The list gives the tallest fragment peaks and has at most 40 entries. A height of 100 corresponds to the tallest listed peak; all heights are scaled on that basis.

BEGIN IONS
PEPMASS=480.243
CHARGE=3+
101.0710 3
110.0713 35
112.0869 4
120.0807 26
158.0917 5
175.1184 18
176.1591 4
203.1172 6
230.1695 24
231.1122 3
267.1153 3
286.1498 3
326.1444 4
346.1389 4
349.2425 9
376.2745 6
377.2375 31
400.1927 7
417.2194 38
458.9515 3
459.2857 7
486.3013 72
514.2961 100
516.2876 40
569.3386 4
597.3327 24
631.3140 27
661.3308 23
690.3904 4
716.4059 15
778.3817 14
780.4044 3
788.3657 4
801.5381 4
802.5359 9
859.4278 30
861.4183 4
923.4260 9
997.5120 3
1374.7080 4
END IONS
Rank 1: (tmt)-FHM(ox)FDVGGQR
Confidence: very strong, 99%
Competing matches: n/a
Modified residues: a TMT 6/10/11-plex tag on the N-terminus and oxidation on M3
Elemental formula: C61[13C]4H96N17[15N]O17S
Calculated mass: 1437.7026 Da
Share of listed intensity explained: 86%
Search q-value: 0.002
Stretches of unproven order: G7-Q9
Explained peaks: 101.0710 = Imm-Q, 110.0713 = Imm-H, 112.0869 = Imm-R-NH3, 120.0807 = Imm-F, 158.0917 = y1-NH3, 175.1184 = y1, 230.1695 = tag ion, 286.1498 = y2-NH3, 349.2425 = a1, 377.2375 = b1, 400.1927 = y4-NH3, 417.2194 = y4, 486.3013 = a2, 514.2961 = b2, 516.2876 = y5, 597.3327 = b3-CH4SO, 631.3140 = y6, 661.3308 = b3, 778.3817 = y7, 859.4278 = b5-CH4SO, 861.4183 = y8-CH4SO, 923.4260 = b5

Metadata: organism=Nematostella vectensis. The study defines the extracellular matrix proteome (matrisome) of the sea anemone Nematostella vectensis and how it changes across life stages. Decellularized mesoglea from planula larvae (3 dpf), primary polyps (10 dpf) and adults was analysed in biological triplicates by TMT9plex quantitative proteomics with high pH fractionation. Experimental condition: material: decellularized mesoglea (extracellular matrix). For digestion, trypsin was used. The mass spectrometer was Q Exactive.